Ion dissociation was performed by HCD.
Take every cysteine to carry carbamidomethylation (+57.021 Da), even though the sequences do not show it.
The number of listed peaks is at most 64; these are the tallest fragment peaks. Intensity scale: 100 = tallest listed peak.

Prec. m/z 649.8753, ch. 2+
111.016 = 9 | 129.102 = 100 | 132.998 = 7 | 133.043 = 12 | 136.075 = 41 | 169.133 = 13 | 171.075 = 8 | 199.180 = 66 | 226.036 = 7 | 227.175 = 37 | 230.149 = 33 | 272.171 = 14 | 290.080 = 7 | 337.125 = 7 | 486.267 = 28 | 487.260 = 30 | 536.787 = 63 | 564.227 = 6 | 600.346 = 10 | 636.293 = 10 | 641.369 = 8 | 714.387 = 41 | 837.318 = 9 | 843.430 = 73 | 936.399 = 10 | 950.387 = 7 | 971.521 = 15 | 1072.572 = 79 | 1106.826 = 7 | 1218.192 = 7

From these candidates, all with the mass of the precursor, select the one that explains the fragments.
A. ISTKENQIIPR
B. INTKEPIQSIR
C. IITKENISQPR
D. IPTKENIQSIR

C, IITKENISQPR. Matched b and y ions per candidate: 1 for A, 0 for B, 10 for C and 0 for D.

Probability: 99%
Interpreted peaks:
272.171	y2+ +PR
487.260	y4+ +SQ
600.346	y5+ +I
714.387	y6+ +N
843.430	y7+ +E
971.521	y8+ +K
486.267	y8++
1072.572	y9+ +T
536.787	y9++
227.175	b2+ +II
199.180	a2+
230.149	internal-TK